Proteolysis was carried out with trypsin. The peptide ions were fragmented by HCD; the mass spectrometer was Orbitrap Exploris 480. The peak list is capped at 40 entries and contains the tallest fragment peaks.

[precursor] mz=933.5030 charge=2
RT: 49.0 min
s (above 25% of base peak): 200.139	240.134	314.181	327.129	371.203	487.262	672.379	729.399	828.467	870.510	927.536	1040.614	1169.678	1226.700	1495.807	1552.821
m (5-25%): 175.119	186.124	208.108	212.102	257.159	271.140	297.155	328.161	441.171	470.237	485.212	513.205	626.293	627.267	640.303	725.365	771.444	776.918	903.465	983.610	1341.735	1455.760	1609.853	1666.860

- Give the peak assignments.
  175.119,y(1) +R
487.262,y(4) +PQS
672.379,y(5) +K[+57.0215]
729.399,y(6) +G
828.467,y(7) +V
927.536,y(8) +V
1040.614,y(9) +I
1226.700,y(10) +W
1341.735,y(11) +D
1455.760,y(12) +N
1552.821,y(13) +P
776.918,y(13)^2
1666.860,y(14) +N
200.139,b(2) +AK
314.181,b(3) +N
640.303,b(6) +PND
470.237,b(8)^2 +WI
297.155,b(3)-NH3
212.102,int. NP
327.129,int. PND
441.171,int. NPND
513.205,int. PNDW
626.293,int. PNDWI
725.365,int. PNDWIV

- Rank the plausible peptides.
  #1 AKNPNDWIVVGK[+57.0215]PQSR (85%)
#2 something else (15%)

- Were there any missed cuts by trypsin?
  The count is 1, after K2.

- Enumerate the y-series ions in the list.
  y1, y4, y5, y6, y7, y8, y9, y10, y11, y12, y13 and y14.

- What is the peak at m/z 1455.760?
  The ion y(12) accounts for m/z 1455.760: the last 12 residues (NDWIVVGKPQSR), charge 1+.